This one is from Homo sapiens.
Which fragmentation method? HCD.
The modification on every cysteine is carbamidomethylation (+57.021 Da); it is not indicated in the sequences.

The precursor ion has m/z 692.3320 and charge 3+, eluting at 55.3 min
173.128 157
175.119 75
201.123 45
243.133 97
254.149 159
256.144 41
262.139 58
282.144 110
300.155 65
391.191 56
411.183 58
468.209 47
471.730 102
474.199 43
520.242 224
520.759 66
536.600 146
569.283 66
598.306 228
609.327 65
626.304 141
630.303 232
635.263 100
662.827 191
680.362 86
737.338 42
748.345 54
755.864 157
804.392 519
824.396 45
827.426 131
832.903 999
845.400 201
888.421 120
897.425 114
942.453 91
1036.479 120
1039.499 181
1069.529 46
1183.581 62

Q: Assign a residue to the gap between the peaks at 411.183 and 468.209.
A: The residue matching the gap of 57.026 is glycine (G), residue mass 57.021.

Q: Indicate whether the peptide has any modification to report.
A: Yes, it bears cyclisation to pyroglutamate on the N-terminus.

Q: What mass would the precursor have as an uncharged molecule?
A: It is 2073.974 Da, since (m/z − 1.00728) × 3 gives that value.

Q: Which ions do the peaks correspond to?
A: y1 at 175.119 | y3 at 391.191 | y5 at 635.263 | y6 at 748.345 | y7 at 845.400 | y8 at 942.453 | y8++ at 471.730 | y9 at 1039.499 | y10++ at 598.306 | y11++ at 662.827 | y12++ at 755.864 | y13++ at 804.392 | y14++ at 832.903 | y15++ at 897.425 | b3 at 282.144 | b4 at 411.183 | b5 at 468.209 | b9 at 1036.479 | y14-NH3++ at 824.396 | y15-H2O++ at 888.421 | a3 at 254.149 | internal LE at 243.133 | internal GLE at 300.155 | internal PWER at 569.283

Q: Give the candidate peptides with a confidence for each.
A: [Gln->pyro-Glu]-QGLEGPWERPPPLDESER
Confidence: 0.99

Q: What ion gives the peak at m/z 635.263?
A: The ion at m/z 635.263 is y5, corresponding to the last 5 residues (DESER), charge 1+.

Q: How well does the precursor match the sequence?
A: The calculated m/z equals 692.3325; accordingly, the error equals -0.7 ppm.

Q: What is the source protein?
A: Protein phosphatase 1 regulatory subunit 1B (PPP1R1B, Q9UD71), residues 157 to 174.